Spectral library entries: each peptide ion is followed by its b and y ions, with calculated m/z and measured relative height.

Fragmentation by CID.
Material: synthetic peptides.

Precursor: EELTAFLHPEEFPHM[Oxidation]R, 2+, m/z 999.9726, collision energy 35
322.154 / 5 [y2]; 372.177 / 9 [b3]
459.213 / 7 [y3]; 471.240 / 4 [b8++]
473.224 / 2 [b4]; 519.766 / 10 [b9++]
529.740 / 3 [y8++]; 544.261 / 34 [b5]
556.266 / 110 [y4]; 584.288 / 4 [b10++]
598.269 / 36 [y9++]; 654.811 / 12 [y10++]
691.330 / 64 [b6]; 703.334 / 165 [y5]
722.343 / 3 [b12++]; 728.346 / 64 [y11++]
763.864 / 35 [y12++]; 804.414 / 89 [b7]
832.377 / 76 [y6]; 839.399 / 67 [b14++]
870.930 / 184 [y14++]; 912.917 / 8 [b15++]
935.451 / 76 [y15++]; 941.473 / 596 [b8]
961.420 / 75 [y7]; 1038.526 / 16 [b9]
1058.472 / 1000 [y8]; 1167.568 / 49 [b10]
1195.531 / 493 [y9]; 1296.611 / 154 [b11]
1308.615 / 126 [y10]; 1443.679 / 147 [b12]
1455.684 / 77 [y11]; 1526.721 / 27 [y12]
1540.732 / 11 [b13]; 1627.769 / 3 [y13]
1677.791 / 18 [b14]; 1824.826 / 16 [b15]

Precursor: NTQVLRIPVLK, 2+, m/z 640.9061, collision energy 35
216.098 / 47 [b2]; 260.197 / 339 [y2]
285.205 / 2 [y5++]; 344.156 / 127 [b3]
356.709 / 60 [b6++]; 359.265 / 32 [y3]
363.255 / 7 [y6++]; 413.251 / 30 [b7++]
419.797 / 3 [y7++]; 443.225 / 126 [b4]
456.318 / 767 [y4]; 461.777 / 198 [b8++]
469.331 / 17 [y8++]; 511.311 / 199 [b9++]
533.361 / 375 [y9++]; 556.309 / 45 [b5]
569.402 / 232 [y5]; 583.885 / 309 [y10++]
712.410 / 487 [b6]; 725.503 / 305 [y6]
825.494 / 1000 [b7]; 838.587 / 499 [y7]
922.547 / 28 [b8]; 937.656 / 339 [y8]
1021.615 / 968 [b9]; 1065.714 / 177 [y9]
1134.699 / 818 [b10]; 1166.762 / 4 [y10]

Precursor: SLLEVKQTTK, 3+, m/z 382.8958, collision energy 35
147.113 / 1 [y1]; 175.108 / 1 [y3++]
201.123 / 90 [b2]; 239.137 / 1 [y4++]
248.160 / 1 [y2]; 303.184 / 3 [y5++]
314.207 / 8 [b3]; 335.710 / 3 [b6++]
349.208 / 1 [y3]; 352.719 / 61 [y6++]
399.740 / 1 [b7++]; 417.240 / 24 [y7++]
443.250 / 9 [b4]; 450.263 / 1 [b8++]
473.782 / 1000 [y8++]; 477.267 / 6 [y4]
500.787 / 16 [b9++]; 530.324 / 33 [y9++]
542.318 / 1 [b5]; 605.362 / 1 [y5]
670.413 / 1 [b6]; 704.430 / 4 [y6]
798.472 / 1 [b7]

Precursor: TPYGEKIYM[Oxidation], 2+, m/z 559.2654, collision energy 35
166.053 / 156 [y1]; 199.108 / 93 [b2]
285.651 / 9 [y4++]; 329.117 / 222 [y2]
350.173 / 29 [y5++]; 362.171 / 162 [b3]
395.211 / 11 [b7++]; 419.193 / 58 [b4]
442.201 / 46 [y3]; 460.215 / 675 [y7++]
476.742 / 165 [b8++]; 508.742 / 1000 [y8++]
548.235 / 68 [b5]; 570.296 / 117 [y4]
676.330 / 80 [b6]; 699.338 / 139 [y5]
756.360 / 604 [y6]; 789.414 / 192 [b7]
919.423 / 481 [y7]; 952.477 / 411 [b8]
1016.476 / 14 [y8]